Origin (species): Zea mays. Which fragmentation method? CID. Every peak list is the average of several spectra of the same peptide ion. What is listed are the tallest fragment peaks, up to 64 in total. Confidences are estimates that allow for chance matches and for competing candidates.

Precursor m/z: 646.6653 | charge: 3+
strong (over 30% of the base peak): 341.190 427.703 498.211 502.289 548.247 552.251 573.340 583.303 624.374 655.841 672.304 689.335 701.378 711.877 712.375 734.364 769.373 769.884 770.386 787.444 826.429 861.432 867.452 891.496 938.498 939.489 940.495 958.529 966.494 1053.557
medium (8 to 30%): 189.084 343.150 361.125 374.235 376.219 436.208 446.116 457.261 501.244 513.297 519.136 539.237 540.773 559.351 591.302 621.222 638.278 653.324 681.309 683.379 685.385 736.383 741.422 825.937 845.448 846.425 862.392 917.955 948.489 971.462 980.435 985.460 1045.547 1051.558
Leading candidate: SEALDIEELADQLGLGHK (very high, 99%)
Modifications: none | Theoretical neutral mass: 1936.9742 Da | Order not fixed by the main ion series: S1-E2, I6-E8, D11-Q12, L13-L15, G16-K18
Labelled peaks: {"189.08": "a2", "341.19": "y3", "498.21": "b5-18", "624.37": "y6", "711.88": "y13^2", "712.38": "y13^2 13C", "769.37": "y14^2", "769.88": "y14^2 13C", "770.39": "y14^2 13C2", "825.94": "y15^2", "826.43": "y15^2 13C", "861.43": "y16^2", "867.45": "y8", "938.50": "y9", "939.49": "y9 13C", "1051.56": "y10"}